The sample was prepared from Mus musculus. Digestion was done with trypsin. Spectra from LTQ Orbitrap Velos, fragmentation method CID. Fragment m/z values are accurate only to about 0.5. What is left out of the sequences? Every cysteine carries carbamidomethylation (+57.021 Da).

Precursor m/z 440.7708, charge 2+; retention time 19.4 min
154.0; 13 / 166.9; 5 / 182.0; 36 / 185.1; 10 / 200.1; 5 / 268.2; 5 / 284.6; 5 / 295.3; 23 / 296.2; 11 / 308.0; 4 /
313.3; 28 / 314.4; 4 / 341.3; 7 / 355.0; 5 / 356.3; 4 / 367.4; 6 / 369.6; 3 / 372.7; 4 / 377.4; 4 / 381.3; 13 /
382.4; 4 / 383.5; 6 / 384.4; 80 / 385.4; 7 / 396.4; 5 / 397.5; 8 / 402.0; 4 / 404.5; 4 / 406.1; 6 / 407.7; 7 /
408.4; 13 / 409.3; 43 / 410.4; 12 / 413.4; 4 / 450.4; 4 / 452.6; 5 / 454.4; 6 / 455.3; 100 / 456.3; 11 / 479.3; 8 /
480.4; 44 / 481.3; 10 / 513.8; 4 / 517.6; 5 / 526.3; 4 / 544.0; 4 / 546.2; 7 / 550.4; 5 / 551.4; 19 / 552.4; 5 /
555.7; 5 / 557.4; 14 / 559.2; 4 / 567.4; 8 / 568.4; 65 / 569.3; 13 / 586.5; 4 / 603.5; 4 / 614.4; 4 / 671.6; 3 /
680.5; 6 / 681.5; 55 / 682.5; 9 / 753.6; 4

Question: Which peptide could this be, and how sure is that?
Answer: QAILAAQR[+10.0083]
Confidence: very strong
Competing matches: none in contention

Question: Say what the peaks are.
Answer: {"455.3": "y4", "384.4": "y3", "568.4": "y5", "681.5": "y6", "480.4": "b5-NH3", "409.3": "b4-NH3", "313.3": "y2 or b3", "295.3": "b3-H2O or y2-H2O", "551.4": "b6-NH3 or y5-NH3", "569.3": "y5 13C", "410.4": "b4-NH3 13C", "456.3": "y4 13C", "481.3": "b5-NH3 13C", "185.1": "y1", "682.5": "y6 13C", "479.3": "b5-H2O", "385.4": "y3 13C", "200.1": "b2"}

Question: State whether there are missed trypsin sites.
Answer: No missed sites.

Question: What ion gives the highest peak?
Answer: Assignment for m/z 455.3: y4, i.e. the last 4 residues (AAQR), charge 1+.